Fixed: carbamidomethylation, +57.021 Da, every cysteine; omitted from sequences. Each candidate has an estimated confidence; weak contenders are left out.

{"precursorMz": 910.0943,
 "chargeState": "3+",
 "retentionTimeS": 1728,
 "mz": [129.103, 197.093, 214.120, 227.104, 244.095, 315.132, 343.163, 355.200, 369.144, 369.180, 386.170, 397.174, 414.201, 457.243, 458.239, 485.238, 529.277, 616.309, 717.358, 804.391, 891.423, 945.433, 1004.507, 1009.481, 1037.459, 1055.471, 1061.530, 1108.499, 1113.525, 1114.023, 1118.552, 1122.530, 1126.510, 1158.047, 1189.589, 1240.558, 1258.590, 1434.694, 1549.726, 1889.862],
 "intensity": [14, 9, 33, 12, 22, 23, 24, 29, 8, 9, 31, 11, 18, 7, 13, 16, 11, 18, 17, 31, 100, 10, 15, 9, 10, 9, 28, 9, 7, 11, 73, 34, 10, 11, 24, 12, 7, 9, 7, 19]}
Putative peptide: VNEAAPEKPQDDSGTAGGISSTSASVN(-nh3)R
Reliability: 0.70
Ion assignments: 891.42 y9 | 1118.55 y12 | 1122.53 y23++ | 214.12 b2 | 804.39 y8 | 386.17 int. NEAA | 355.20 int. PEK | 1061.53 y11 | 1189.59 y13 | 343.16 b3 | 315.13 int. NEA | 244.10 int. NE | 1889.86 y20 | 616.31 y6 | 414.20 b4 | 717.36 y7 | 485.24 b5 | 1004.51 y10 | 458.24 y4 | 227.10 int. PE | 397.17 b4-NH3 | 1158.05 y24++ | 529.28 y5 | 1114.02 y23-NH3++ | 945.43 y20++ | 1009.48 y21++ | 369.18 int. EAAP | 197.09 b2-NH3 | 1434.69 y16 | 1549.73 y17 | 457.24 a5 | 1113.53 y23-H2O++

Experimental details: The peptides result from digestion with trypsin. Fragment spectra were generated by HCD and measured on Orbitrap Exploris 480.